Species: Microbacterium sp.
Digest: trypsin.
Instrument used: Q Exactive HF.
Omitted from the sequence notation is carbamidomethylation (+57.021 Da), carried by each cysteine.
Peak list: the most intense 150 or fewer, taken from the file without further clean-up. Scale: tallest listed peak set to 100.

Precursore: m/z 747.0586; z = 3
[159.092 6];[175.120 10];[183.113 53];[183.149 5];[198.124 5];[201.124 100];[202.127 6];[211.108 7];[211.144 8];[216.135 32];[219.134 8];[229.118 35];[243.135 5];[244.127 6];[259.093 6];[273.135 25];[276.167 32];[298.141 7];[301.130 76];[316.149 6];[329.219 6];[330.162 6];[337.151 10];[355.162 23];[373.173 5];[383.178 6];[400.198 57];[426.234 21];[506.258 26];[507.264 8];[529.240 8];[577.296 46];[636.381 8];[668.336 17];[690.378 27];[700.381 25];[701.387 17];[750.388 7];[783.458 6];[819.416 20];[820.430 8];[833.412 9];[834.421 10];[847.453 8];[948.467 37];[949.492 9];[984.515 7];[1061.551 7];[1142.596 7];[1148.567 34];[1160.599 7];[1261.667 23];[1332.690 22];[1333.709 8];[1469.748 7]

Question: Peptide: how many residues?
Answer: A total of 21 residues.

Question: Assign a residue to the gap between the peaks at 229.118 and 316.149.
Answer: A residue mass of 87.032, that of serine (S), matches the observed gap of 87.031.

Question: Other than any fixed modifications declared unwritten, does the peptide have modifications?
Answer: None to report.

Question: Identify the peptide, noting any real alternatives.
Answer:
* EVSGVLNAHALSIEELATETR	confident, 99%

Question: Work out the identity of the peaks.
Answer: 175.120 y1 | 201.124 a2 | 202.127 a2 iso1 | 211.108 b2-H2O | 229.118 b2 | 243.135 internal-IE | 259.093 internal-EE | 276.167 y2 | 298.141 b3-H2O | 316.149 b3 | 355.162 b4-H2O | 373.173 b4 | 506.258 y4 | 507.264 y4 iso1 | 577.296 y5 | 690.378 y6 | 819.416 y7 | 948.467 y8 | 1061.551 y9 | 1148.567 y10 | 1160.599 b12-H2O | 1261.667 y11 | 1332.690 y12 | 1469.748 y13

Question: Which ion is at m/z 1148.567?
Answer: m/z 1148.567, ion y10, the last 10 residues (SIEELATETR), charge 1+.

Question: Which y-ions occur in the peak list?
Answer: y1, y2, y4, y5, y6, y7, y8, y9, y10, y11, y12 and y13.

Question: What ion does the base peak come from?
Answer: m/z: 201.124 | Ion: a2 | Description: the first 2 residues (EV), charge 1+, minus CO

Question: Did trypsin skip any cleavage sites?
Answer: Zero missed sites.